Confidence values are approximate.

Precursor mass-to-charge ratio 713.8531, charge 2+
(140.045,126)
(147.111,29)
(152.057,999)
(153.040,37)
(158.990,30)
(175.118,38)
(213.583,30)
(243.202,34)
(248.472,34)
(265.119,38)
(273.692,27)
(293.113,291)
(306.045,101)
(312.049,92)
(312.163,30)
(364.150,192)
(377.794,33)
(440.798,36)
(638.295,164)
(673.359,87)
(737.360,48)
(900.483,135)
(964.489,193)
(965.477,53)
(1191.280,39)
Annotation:
175.118 → y1 +R
638.295 → y6
737.360 → y7 +V
964.489 → y9 +NL
293.113 → b2 +YE
364.150 → b3 +A
673.359 → y7-CH4SO
900.483 → y9-CH4SO
265.119 → a2
First choice: YEAVNLVTGSM[Oxidation]AR [0.99]
Mass error: -0.4 ppm; Explained intensity: 41%; Observed mass: 1425.692 Da

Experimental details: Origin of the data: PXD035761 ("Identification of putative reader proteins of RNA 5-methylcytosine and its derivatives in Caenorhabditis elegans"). Sample from Caenorhabditis elegans. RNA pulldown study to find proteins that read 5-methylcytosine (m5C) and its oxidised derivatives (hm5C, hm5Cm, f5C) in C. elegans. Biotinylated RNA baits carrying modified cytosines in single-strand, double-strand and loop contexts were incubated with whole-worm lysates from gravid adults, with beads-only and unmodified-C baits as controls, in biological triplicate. Experimental condition: material: whole worm lysate, RNA bait pulldown; time: gravid adult; medium: NGM plates with E. coli HB101. Proteins were subjected to digestion with trypsin. MS instrument: Q Exactive. Where isotope peaks gave a fragment's charge, it was converted to its singly charged m/z.